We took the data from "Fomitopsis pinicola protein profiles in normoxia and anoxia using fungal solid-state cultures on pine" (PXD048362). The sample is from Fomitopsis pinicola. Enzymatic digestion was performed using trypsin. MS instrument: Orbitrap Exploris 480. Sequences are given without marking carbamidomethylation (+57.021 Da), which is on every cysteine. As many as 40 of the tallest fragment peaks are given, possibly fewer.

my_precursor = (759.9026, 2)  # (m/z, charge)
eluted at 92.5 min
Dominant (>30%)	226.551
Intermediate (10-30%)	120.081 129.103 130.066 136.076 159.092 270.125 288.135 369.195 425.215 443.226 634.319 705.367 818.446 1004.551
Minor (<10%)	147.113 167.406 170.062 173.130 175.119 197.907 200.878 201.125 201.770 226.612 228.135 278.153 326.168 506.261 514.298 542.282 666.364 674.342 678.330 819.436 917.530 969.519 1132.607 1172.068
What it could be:
1. WTVQSVLAGADLMK (confidence 99%)
Formula: C68H111N17O20S
Theoretical neutral mass: 1517.7912 Da
Precursor error: -0.4 ppm
Matched intensity: 39%
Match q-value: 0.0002
Neutral mass: 1517.791 Da
Order not shown by the fragments: W1-T2, G9-A10, D11-L12
Ion assignments: 147.113 (y1), 278.153 (y2), 506.261 (y4), 634.319 (y6), 705.367 (y7), 818.446 (y8), 917.530 (y9), 1004.551 (y10), 1132.607 (y11), 288.135 (b2), 129.103 (y1-H2O), 270.125 (b2-H2O), 369.195 (b3-H2O), 159.092 (imm(W))